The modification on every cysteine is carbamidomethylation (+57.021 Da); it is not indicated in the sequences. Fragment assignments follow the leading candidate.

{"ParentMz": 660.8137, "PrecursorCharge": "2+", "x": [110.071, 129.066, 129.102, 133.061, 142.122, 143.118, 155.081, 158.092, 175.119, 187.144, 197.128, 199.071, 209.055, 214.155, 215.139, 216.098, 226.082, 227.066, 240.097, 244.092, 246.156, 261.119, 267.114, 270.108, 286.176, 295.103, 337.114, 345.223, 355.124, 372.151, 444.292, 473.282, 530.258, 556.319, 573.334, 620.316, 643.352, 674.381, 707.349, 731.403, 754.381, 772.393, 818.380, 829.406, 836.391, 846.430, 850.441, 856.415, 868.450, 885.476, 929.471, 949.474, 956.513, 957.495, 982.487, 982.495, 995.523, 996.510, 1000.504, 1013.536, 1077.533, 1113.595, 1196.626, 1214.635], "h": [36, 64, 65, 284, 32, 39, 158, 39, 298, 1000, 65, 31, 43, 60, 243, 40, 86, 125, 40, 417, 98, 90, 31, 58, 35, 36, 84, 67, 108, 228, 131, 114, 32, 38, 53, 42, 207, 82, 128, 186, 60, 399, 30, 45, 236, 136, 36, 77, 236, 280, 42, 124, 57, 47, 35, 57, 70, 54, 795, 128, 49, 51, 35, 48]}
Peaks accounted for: y1 at 175.119, y2 at 246.156, y3 at 345.223, y5 at 473.282, y6 at 620.316, y7 at 707.349, y8 at 836.391, y9 at 949.474, y10 at 1077.533, b2 at 244.092, b3 at 372.151, y1-NH3 at 158.092, y6-CH4SO at 556.319, y7-CH4SO at 643.352, y8-CH4SO at 772.393, y8-H2O at 818.380, y9-CH4SO at 885.476, y10-CH4SO at 1013.536, b2-H2O at 226.082, b2-NH3 at 227.066, b3-NH3 at 355.124, a2 at 216.098
Assignment: DQQIESM[Oxidation]GAVAR [99%]
Calculated monoisotopic mass: 1319.6140 Da | Cleavages seen: 9 of 11 | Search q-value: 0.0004 | Observed mass: 1319.613 Da | Stretches of unproven order: D1-Q2, G8-A9

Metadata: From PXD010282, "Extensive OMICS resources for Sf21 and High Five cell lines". Species in the dataset: Spodoptera frugiperda and Trichoplusia ni. Conditions of this sample: strain: Sf21; material: cells; extract: tryptic peptides, high pH reversed-phase prefractionated; method: MaxQuant Andromeda peak list, HCD FTMS. The proteins were cleaved with trypsin. Peaks come from MaxQuant's processed lists, in which most multiply charged fragments are given as 1+.